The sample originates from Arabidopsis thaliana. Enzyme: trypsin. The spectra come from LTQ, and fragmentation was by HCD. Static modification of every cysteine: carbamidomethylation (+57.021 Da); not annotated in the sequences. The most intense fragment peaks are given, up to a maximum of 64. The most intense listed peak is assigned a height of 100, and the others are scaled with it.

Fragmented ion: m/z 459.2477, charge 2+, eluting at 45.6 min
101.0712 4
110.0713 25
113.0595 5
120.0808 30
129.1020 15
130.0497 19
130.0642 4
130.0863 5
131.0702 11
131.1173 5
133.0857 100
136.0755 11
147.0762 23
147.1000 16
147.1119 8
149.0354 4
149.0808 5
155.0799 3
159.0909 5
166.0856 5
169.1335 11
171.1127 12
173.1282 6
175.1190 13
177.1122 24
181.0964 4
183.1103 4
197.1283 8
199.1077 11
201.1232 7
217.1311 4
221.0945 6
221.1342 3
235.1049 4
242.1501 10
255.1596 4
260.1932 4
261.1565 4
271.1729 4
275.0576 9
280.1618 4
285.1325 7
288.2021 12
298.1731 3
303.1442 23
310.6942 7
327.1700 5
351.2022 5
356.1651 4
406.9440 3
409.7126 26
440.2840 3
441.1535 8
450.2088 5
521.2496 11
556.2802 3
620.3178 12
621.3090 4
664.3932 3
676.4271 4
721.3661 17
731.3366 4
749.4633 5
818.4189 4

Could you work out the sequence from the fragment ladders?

Given a precursor m/z of 459.2477 and a charge of 2+, the neutral mass equals 916.481 Da.

y series, reading in from the C-terminus, initial value water plus a proton (19.018):
y1 166.0856: +147.0678 = F
y2 303.1442: +137.0586 = H
y3 450.2088: +147.0646 = F
y4 521.2496: +71.0408 = A
y5 620.3178: +99.0682 = V
y6 721.3661: +101.0483 = T
y7 818.4189: +97.0528 = P
Last y ion to MH+: 99.07 = V

The b ladder begins at 1.007 (a proton) and is read from the N-terminus:
b2 197.1283: +196.1210 = a gap (could be P + V, in either order)
b3 298.1731: +101.0448 = T

VPTVAFHF matches; calculated mass 916.481 Da.

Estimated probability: 99%
Interpreted peaks: y(1) (166.0856) | y(2) (303.1442) | y(3) (450.2088) | y(4) (521.2496) | y(5) (620.3178) | y(6) (721.3661) | y(7) (818.4189) | y(7)^2+ (409.7126) | b(2) (197.1283) | b(3) (298.1731) | y(2)-18 (285.1325) | b(3)-18 (280.1618) | a(2) (169.1335) | imm(H) (110.0713) | imm(F) (120.0808)